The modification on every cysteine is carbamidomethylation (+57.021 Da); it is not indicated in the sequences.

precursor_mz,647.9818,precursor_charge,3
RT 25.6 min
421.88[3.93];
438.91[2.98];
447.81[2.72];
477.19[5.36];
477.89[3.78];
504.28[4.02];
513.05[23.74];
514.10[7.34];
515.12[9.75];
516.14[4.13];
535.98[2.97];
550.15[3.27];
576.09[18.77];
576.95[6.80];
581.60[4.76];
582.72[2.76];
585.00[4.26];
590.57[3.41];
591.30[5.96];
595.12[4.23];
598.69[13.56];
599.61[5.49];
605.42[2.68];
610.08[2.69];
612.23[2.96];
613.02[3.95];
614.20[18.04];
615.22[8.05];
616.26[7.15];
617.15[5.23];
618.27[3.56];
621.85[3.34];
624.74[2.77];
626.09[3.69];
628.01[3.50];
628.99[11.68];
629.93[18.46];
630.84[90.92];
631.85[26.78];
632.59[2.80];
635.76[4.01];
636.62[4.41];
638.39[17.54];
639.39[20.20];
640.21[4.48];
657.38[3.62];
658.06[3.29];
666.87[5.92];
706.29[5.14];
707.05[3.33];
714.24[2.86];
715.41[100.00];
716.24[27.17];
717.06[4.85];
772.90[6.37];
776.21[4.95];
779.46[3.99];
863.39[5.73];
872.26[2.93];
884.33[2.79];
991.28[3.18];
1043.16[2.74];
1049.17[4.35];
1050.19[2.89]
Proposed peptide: TPQADPPPEDEHIPKDR (confident, 99%)
Calculated mass: 1940.9228 Da; Share of listed intensity explained: 24%; Cleavages seen: 2 of 16; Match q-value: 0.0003; Order not fixed by the main ion series: T1-D5, P6-I13, P14-R17
Labelled peaks: 513.05 (b5); 514.10 (b5 isotope); 515.12 (y4); 516.14 (y4 isotope); 715.41 (y12++)

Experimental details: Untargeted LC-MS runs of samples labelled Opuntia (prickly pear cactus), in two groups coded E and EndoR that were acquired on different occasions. The protein sample was treated with trypsin for digestion. The experiment used CID for fragmentation. The fragment scans are low resolution (about ±0.5 m/z).